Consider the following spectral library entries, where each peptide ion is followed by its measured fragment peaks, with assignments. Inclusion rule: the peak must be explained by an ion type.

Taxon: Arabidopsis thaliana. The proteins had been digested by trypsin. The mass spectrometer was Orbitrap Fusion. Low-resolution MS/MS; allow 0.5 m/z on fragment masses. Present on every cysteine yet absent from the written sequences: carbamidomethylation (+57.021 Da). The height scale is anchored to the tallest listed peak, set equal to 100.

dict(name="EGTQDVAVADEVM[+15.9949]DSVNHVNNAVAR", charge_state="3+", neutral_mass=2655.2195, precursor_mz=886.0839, data=[(175.19,5,"y1"),(187.23,3,"b2"),(246.28,4,"y2"),(345.25,6,"y3"),(513.28,26,"y5-NH3 or b5-H2O"),(531.32,7,"b5"),(612.43,13,"b6-H2O"),(613.42,6,"b6-H2O M+1"),(630.40,7,"b6"),(644.54,7,"y6"),(683.42,11,"b7-H2O"),(684.41,5,"b7-H2O M+1"),(701.47,6,"b7"),(772.37,8,"a8"),(836.23,15,"y15++"),(880.51,15,"y8"),(893.78,21,"y16++"),(929.24,70,"y17++"),(978.80,55,"y18++"),(1014.27,100,"y19++"),(1063.82,30,"y20++ or b20++"),(1121.30,28,"y21++ or b21++"),(1295.79,3,"y12")])
ID confidence: 0.99